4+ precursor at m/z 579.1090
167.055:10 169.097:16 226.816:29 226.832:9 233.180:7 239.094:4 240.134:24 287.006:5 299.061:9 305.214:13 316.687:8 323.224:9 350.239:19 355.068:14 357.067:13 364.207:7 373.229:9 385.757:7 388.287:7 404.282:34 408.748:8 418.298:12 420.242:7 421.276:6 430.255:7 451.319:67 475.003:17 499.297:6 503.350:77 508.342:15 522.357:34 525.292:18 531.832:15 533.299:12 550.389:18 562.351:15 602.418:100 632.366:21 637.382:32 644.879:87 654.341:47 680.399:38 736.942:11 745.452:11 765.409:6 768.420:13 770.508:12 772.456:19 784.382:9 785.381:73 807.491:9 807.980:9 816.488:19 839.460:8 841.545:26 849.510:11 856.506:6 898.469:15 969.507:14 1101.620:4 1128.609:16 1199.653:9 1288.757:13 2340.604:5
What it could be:
1) (+304.21)-VVVPAAIAPEINDK(+304.21)IR, probability 0.99
Modified residues: a TMTpro tag on the N-terminus and a TMTpro tag on K14
Formula: C93[13C]14H183N23[15N]4O28
Theoretical neutral mass: 2312.4077 Da
Matched intensity: 42%
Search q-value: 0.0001
Neutral mass: 2312.407 Da
Annotation: b(3) = 602.42 | y(8) 2+ = 644.88 | b(2) = 503.35 | y(9) 2+ = 680.40 | b(1) = 404.28 | y(15) 3+ = 637.38 | b(6) = 841.55 | int PAA = 240.13 | y(11) 2+ = 772.46 | y(6) 2+ = 531.83 | whole tag = 305.21 | y(8) = 1288.76 | b(5) = 770.51 | y(10) 2+ = 736.94 | y(12) 2+ = 807.98 | y(8) 3+ = 430.26 | y(13) 2+ = 856.51
Likely interfering peptide: (+304.21)-NNVLALGDLAK(+304.21), charge 3, m/z 579.36; its peaks: y(1) = 451.32 | y(2) = 522.36 | b(2) = 533.30 | b(3) = 632.37 | b(4) = 745.45 | y(5) = 807.49 | b(5) = 816.49 | b(8) = 1101.62

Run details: enzyme=trypsin. Data were collected on Orbitrap Fusion Lumos.